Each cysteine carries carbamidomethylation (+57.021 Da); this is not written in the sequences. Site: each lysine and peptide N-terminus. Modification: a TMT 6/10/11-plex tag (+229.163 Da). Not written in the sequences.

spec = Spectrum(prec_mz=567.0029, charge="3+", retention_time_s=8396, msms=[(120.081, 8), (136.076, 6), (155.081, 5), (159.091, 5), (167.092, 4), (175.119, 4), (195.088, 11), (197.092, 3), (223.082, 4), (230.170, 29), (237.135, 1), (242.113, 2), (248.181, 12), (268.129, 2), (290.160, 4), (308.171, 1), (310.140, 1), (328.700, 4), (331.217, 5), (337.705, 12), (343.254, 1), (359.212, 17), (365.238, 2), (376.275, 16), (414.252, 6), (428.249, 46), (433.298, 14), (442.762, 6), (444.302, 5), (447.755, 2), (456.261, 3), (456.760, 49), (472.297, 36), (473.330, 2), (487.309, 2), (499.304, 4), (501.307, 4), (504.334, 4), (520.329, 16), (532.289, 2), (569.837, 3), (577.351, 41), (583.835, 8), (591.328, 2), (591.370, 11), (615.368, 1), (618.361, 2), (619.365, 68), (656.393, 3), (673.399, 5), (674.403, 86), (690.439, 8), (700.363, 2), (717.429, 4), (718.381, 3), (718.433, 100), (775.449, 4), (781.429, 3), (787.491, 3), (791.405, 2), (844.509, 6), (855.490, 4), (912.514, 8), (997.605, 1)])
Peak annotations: 376.275 [y1] | 433.298 [y2] | 520.329 [y3] | 577.351 [y4] | 674.403 [y5] | 337.705 [y5^2] | 787.491 [y6] | 844.509 [y7] | 359.212 [b1] | 472.297 [b2] | 619.365 [b3] | 718.433 [b4] | 855.490 [b5] | 428.249 [b5^2] | 912.514 [b6] | 456.760 [b6^2] | 656.393 [y5-H2O] | 328.700 [y5-H2O^2] | 447.755 [b6-H2O^2] | 331.217 [a1] | 444.302 [a2] | 591.370 [a3] | 690.439 [a4] | 155.081 [int. PG] | 167.092 [int. HG-CO] | 195.088 [int. HG] | 237.135 [int. VH] | 242.113 [int. PGS] | 308.171 [int. HGL] | 120.081 [F immonium] | 230.170 [whole tag]
Sequence: ELFVHGLPGSGK
How sure: 99%
Mods: only the fixed ones | Calculated mass: 1697.9870 Da | Precursor error: -0.1 ppm | Share of listed intensity explained: 84% | Bond coverage: 11 of 11 | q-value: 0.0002 | Neutral mass: 1697.987 Da | Order taken from the database: none

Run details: The origin of the sample is Homo sapiens. Sample details: material: lung tissue; clinical group: never-smoker lung adenocarcinoma without EGFR or ALK alteration; extract: tryptic peptides, high-pH reversed-phase fraction, global proteome; fraction: 16. The proteins had been digested by trypsin. Setup: Q Exactive, HCD.